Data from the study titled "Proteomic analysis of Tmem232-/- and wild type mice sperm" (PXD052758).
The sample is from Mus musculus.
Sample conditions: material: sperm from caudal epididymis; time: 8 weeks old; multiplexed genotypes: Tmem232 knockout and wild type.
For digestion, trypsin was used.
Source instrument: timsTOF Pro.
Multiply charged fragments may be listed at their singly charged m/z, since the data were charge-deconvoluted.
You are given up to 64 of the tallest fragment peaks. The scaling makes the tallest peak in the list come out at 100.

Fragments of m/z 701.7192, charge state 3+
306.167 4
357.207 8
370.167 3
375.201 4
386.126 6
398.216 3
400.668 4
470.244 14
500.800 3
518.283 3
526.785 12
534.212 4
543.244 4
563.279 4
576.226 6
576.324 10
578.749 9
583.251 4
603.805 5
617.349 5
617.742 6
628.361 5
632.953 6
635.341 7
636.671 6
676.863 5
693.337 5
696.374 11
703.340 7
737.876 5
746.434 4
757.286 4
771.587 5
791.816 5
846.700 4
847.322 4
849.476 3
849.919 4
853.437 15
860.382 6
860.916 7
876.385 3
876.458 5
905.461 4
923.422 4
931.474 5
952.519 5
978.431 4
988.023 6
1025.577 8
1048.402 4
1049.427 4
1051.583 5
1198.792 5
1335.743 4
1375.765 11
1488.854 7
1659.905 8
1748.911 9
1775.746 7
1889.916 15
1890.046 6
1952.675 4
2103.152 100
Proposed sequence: KSDISTLGHLVVTTQGGYVK
Match confidence: 0.90
Mods: none
Calculated monoisotopic mass: 2102.1372 Da
Precursor mass error: -0.7 ppm
Intensity explained: 18%
Backbone bonds with an ion: 6 of 19
Protein: Dual E2 ubiquitin-conjugating enzyme/E3 ubiquitin-protein ligase BIRC6 (Birc6, O88738)
Neutral mass: 2102.136 Da
Residues the ladder does not order: S2-I4, S5-H9, T13-K20
What each peak is: 470.24: b9^2, 518.28: b10-17^2, 526.79: b10^2, 576.32: b11^2, 617.35: b12-17^2, 853.44: y8, 952.52: y9, 988.02: y19^2, 1051.58: y10, 1659.91: y16